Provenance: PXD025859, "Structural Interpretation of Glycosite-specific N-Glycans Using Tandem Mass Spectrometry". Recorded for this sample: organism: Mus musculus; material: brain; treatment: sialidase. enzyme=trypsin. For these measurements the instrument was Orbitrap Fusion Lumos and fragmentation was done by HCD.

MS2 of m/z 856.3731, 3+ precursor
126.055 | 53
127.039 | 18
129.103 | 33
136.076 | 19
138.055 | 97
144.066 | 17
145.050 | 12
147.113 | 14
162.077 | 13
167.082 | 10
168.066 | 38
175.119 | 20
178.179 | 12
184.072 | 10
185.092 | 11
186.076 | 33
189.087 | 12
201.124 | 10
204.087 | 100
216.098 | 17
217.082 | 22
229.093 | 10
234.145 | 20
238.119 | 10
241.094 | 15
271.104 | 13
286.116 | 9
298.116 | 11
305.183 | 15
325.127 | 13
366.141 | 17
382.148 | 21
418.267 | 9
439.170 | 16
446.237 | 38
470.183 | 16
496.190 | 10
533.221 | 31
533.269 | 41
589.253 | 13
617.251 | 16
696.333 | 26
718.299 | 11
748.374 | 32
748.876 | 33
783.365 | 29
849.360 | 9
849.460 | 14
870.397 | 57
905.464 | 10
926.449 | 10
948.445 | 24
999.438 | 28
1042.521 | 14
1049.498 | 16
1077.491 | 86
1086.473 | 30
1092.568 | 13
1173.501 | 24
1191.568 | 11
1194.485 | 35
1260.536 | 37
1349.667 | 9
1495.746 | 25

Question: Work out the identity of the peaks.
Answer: imm Y at 136.076 | y1 at 175.119 | b2-H2O at 184.072 | TGG internal at 216.098 | y4 at 446.237 | b4 at 470.183 | y5 at 533.269 | a5 at 589.253 | b5 at 617.251 | y6 at 696.333 | b6 at 718.299 | y7 at 783.365 | b17++ at 849.360 | y8 at 870.397 | y9 at 999.438 | y10 at 1086.473 | y11 at 1173.501 | b12 at 1194.485 | y12 at 1260.536

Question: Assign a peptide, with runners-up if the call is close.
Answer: SNMHFTSSSTGGLSSSQ[Deamidated]SSYSPSSR (confidence 0.99)

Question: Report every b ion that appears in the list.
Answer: b4, b5, b6, b12 and b17.